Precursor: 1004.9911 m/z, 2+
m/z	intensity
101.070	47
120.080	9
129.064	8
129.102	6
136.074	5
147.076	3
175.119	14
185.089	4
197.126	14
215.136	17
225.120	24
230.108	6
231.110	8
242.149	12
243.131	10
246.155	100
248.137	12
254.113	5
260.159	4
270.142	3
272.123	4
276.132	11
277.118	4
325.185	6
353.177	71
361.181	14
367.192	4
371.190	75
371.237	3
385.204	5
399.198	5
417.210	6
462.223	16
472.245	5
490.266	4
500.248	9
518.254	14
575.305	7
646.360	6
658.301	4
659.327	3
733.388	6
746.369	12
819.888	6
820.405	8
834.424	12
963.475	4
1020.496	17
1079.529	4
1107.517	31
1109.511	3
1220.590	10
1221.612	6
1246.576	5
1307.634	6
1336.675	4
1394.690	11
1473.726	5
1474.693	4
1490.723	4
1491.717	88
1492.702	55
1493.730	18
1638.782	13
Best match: ELQFPSSLSGETSAITN[Deamidated]AR
Assignment confidence: high
Not ruled out: nothing close
Elemental formula: C85H137N23O33 | Calculated monoisotopic mass: 2007.9749 Da | Explained intensity: 78% | Bonds covered: 17 of 18 | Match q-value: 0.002 | Measured neutral mass: 2007.968 Da
What each peak is: y(2) = 246.155, y(15) = 1491.717, b(3) = 371.190, b(3)-18 = 353.177, immonium Q = 101.070, y(11) = 1107.517, b(2)-18 = 225.120, a(2) = 215.136, y(10) = 1020.496, y(4) = 462.223, y(1) = 175.119, b(4) = 518.254, y(3) = 361.181, y(16) = 1638.782, y(8) = 834.424, y(15)^2 = 746.369, QF-28 internal = 248.137, LQ internal = 242.149, QF internal = 276.132, y(14) = 1394.690, y(12) = 1220.590, b(2) = 243.131, immonium F = 120.080, b(4)-18 = 500.248, y(5) = 575.305, y(16)^2 = 819.888, y(7) = 733.388, y(13) = 1307.634, y(6) = 646.360, PSS-18 internal = 254.113, PSSL internal = 385.204, y(15)-18 = 1473.726, y(9) = 963.475, PS internal = 185.089, a(4) = 490.266, y(15)-17 = 1474.693, PSS internal = 272.123

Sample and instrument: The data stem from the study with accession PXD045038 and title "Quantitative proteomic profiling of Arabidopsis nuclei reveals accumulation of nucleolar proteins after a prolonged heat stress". The analysed material came from Arabidopsis thaliana. Percoll-gradient nuclei isolation from seedlings; nuclear proteins stacked in SDS-PAGE gel, in-gel trypsin digestion; nanoAcquity nanoLC coupled to Q Exactive Plus, data-dependent acquisition, label-free XIC quantification (Proline). Experimental condition: strain: Col-0; material: seedling nuclei; time: 15-day-old seedlings; medium: MS medium with 1% sucrose; extract: nuclear protein extract. The proteins underwent trypsin digestion. Analysis was carried out on Q Exactive Plus.